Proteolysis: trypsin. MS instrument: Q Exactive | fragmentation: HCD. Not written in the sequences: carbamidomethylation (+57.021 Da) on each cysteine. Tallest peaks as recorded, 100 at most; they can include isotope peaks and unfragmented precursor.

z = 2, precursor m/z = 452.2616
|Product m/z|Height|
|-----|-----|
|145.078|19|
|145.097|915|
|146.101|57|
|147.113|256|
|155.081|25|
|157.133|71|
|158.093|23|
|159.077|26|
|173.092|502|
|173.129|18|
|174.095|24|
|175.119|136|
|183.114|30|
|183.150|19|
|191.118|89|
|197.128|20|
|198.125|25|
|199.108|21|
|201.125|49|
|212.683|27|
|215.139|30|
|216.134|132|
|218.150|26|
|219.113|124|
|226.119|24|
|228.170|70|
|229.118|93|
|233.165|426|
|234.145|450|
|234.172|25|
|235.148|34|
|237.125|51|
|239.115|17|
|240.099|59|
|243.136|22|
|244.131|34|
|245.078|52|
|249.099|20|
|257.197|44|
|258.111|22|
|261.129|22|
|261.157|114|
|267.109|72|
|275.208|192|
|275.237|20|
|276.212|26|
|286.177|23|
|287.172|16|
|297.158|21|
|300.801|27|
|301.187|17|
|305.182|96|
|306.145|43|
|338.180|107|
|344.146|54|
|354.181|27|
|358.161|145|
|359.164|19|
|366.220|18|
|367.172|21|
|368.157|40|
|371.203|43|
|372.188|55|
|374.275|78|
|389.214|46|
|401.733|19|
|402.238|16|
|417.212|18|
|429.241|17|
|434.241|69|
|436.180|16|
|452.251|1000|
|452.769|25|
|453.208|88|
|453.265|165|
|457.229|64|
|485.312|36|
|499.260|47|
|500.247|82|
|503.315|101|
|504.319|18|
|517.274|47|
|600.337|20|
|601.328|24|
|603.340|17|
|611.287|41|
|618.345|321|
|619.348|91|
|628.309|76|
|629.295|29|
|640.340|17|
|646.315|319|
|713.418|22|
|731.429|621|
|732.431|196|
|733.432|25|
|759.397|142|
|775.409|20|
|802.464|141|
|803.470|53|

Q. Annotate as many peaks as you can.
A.
- 147.11: y1
- 275.21: y2
- 374.28: y3
- 503.32: y4
- 618.35: y5
- 731.43: y6
- 366.22: y6++
- 802.46: y7
- 401.73: y7++
- 173.09: b2
- 286.18: b3
- 257.20: y2-H2O
- 485.31: y4-H2O
- 600.34: y5-H2O
- 601.33: y5-NH3
- 713.42: y6-H2O
- 155.08: b2-H2O
- 145.10: a2
- 201.13: internal LD-CO
- 228.17: internal VK
- 229.12: internal LD
- 245.08: internal DE
- 344.15: internal DEV
- 358.16: internal LDE
- 457.23: internal LDEV
- 146.10: a2 isotope
- 174.10: b2 isotope
- 276.21: y2 isotope
- 359.16: internal LDE isotope
- 402.24: y7++ isotope
- 504.32: y4 isotope
- 619.35: y5 isotope
- 732.43: y6 isotope
- 733.43: y6 2nd isotope
- 803.47: y7 isotope

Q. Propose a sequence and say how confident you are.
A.
1. TALDEVKK [99%]

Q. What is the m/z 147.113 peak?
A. m/z 147.113 = y1; the last residue (K), charge 1+.

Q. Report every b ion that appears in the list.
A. b2 and b3.

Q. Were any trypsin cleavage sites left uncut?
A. 1, located after K7.

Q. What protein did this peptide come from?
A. 2-oxo-4-hydroxy-4-carboxy-5-ureidoimidazoline decarboxylase (Urad, M0RCU5), residues 149 to 156.